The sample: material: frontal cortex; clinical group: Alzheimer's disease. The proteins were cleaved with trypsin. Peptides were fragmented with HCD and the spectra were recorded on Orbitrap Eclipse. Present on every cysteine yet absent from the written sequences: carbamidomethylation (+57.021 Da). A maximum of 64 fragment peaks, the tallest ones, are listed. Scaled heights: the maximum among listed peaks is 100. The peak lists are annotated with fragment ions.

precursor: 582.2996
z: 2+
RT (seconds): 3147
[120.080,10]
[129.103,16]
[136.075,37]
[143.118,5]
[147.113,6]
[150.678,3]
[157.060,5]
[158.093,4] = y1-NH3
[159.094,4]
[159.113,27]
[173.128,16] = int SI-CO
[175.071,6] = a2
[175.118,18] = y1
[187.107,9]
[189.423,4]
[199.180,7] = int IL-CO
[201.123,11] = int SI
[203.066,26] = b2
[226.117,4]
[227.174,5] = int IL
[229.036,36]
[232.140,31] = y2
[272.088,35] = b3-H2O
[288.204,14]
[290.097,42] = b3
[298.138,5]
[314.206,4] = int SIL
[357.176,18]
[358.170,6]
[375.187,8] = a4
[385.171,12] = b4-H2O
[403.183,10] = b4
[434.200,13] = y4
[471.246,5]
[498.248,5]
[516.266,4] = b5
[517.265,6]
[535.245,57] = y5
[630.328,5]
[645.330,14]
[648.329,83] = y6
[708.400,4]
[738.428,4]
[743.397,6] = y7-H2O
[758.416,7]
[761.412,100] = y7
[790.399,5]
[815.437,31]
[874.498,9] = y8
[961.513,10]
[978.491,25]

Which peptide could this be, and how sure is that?
#1 SDSILLTSDGR	very high